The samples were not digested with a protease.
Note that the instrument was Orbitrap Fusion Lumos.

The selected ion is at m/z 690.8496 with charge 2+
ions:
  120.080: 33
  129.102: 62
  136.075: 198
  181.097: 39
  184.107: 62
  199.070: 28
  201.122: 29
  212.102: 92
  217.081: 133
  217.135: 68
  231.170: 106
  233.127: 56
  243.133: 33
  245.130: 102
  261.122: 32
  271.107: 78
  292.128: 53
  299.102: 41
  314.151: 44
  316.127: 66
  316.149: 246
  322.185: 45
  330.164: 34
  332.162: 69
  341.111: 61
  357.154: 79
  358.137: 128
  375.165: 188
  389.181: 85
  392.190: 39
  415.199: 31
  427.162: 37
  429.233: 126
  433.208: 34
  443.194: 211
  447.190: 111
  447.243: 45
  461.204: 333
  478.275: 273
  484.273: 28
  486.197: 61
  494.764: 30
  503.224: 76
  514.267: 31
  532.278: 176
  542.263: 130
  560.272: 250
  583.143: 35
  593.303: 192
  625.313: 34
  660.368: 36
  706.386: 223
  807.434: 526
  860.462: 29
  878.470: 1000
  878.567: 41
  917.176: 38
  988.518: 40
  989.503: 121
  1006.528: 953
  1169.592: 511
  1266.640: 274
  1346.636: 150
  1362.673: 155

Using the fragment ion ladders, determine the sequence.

The precursor ion (m/z 690.8496, charge 2+) has a neutral mass of 1379.685 Da.

Series: y; read from: C-terminus; start: water plus a proton (19.018):
y2 322.185: +303.167 = perhaps F + R (order unknown)
y(n) 478.275: +156.090 = perhaps R, or G + V (order unknown)
y(n) 593.303: +115.028 = D
y(n) 706.386: +113.083 = L/I
y(n) 807.434: +101.048 = T
y(n) 878.470: +71.036 = A
y(n) 1006.528: +128.058 = Q
y(n) 1169.592: +163.064 = Y
y(n) 1266.640: +97.048 = P
From: last y ion; to: whole peptide (MH+); difference: 114.05 = N

b series, read from the N-terminus, beginning at a proton (1.007):
b2 212.102: +211.095 = perhaps N + P (order unknown)
b3 375.165: +163.063 = Y
b4 503.224: +128.059 = Q

Together the steps give NPYQATLD<156.090><303.167>, with each open stretch written as its mass. L = Leu or Ile.

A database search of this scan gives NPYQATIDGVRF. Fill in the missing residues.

- GV: calculated 156.090, observed 156.090
- RF: calculated 303.170, observed 303.167
Calculated mass 1379.683 Da; observed 1379.685 Da.

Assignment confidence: 0.99
Annotation: 322.185 y(2) | 478.275 y(4) | 593.303 y(5) | 706.386 y(6) | 807.434 y(7) | 878.470 y(8) | 1006.528 y(9) | 1169.592 y(10) | 1266.640 y(11) | 212.102 b(2) | 375.165 b(3) | 503.224 b(4) | 860.462 y(8)-H2O | 988.518 y(9)-H2O | 989.503 y(9)-NH3 | 494.764 y(9)-H2O(2+) | 625.313 y(11)-NH3(2+) | 357.154 b(3)-H2O | 358.137 b(3)-NH3 | 486.197 b(4)-NH3 | 184.107 a(2) | 233.127 int. PY-CO | 261.122 int. PY | 292.128 int. YQ | 330.164 int. TID | 389.181 int. PYQ | 120.080 immonium F | 136.075 immonium Y